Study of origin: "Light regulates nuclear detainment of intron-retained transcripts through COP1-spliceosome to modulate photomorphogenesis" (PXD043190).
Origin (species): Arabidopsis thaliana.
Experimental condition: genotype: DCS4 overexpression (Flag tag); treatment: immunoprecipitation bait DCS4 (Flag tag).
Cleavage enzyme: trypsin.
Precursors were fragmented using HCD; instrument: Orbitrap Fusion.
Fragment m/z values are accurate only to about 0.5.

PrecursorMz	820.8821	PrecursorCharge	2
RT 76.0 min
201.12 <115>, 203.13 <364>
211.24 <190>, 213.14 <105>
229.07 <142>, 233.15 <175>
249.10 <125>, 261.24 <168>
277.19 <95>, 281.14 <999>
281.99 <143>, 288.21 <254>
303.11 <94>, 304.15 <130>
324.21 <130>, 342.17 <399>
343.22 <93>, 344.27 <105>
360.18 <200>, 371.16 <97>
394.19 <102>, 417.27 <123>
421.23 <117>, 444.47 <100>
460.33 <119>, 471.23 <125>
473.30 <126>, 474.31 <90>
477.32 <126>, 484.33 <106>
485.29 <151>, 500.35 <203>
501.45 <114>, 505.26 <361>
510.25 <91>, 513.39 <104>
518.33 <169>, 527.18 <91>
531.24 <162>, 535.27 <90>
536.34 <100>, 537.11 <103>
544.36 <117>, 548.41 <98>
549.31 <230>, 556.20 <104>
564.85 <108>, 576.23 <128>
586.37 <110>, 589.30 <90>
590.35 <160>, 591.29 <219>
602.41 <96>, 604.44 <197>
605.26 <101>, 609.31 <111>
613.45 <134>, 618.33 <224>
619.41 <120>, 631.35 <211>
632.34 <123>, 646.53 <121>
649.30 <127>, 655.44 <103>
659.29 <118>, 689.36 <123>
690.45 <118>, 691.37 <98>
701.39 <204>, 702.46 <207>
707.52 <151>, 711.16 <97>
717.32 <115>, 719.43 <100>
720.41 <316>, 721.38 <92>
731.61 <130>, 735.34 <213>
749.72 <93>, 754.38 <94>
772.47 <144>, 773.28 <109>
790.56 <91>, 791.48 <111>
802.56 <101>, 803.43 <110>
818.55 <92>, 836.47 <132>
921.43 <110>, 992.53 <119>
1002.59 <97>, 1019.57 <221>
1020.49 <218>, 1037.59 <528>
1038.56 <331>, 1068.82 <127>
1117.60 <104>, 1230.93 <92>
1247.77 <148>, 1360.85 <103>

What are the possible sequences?
  SGFEGAWTSNPLIFD (99%)

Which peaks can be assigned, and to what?
y2	281.14
y3	394.19
y5	604.44
b4	421.23
b6	549.31
b7	735.34
b8	836.47
b10	1037.59
y5-18	586.37
y6-17	701.39
b5-18	460.33
b6-18	531.24
b7-18	717.32
y5 13C	605.26
b10 13C	1038.56

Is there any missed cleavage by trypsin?
Missed sites: 0.

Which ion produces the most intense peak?
Assignment for m/z 281.14: y2, i.e. the last 2 residues (FD), charge 1+.

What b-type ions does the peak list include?
b4, b6, b7, b8 and b10.